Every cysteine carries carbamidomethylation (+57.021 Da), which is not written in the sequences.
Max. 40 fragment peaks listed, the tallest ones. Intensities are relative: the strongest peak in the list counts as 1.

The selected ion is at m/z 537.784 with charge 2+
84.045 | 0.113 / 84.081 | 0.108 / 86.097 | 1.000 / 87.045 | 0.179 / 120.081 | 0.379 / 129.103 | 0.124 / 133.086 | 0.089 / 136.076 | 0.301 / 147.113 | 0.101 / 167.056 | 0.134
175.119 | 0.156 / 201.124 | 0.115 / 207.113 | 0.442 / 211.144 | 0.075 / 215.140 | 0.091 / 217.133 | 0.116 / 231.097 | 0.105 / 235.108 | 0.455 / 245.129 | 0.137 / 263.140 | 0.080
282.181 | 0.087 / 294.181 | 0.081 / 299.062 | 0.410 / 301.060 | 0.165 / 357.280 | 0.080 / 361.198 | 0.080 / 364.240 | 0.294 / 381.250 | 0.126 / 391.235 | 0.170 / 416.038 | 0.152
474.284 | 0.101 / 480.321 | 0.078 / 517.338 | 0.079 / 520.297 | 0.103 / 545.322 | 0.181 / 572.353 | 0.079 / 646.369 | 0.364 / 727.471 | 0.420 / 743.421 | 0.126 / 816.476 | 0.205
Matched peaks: y1 +R at 175.119; y2 +W at 361.198; y3 +L at 474.284; y4 +A at 545.322; y5 +T at 646.369; y7 +GL at 816.476; a2 at 231.097; immonium E-H2O at 84.045; immonium L/I at 86.097
Rank 1: EEGLTALWR (prob. 99%)
Modified residues: none | Calculated monoisotopic mass: 1073.5506 Da | Intensity explained: 30% | Protein match: Mitochondrial 2-oxoglutarate/malate carrier protein (Dmel\CG1907, Q9VAJ9) | Organism: Drosophila melanogaster | Observed mass: 1073.553 Da | Residues whose order the peaks leave open: G3-L4

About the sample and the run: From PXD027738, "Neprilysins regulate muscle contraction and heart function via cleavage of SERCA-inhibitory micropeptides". Source species: Drosophila melanogaster. Larval homogenates in DDM lysis buffer; anti-GFP MicroBead pull-down; on-column reduction, alkylation and trypsin/LysC digestion; nano-RP C18 LC, 60 min gradient; Q Exactive Plus Orbitrap with HCD; label-free quantification. Recorded for this sample: material: third instar larvae; genotype: mef2-Gal4 > UAS-Nep4A::roGFP (muscle overexpression of GFP-tagged Nep4); treatment: bait: Nep4A::roGFP; extract: anti-GFP pull-down, on-bead tryptic digest. The peptides come from proteins digested with trypsin.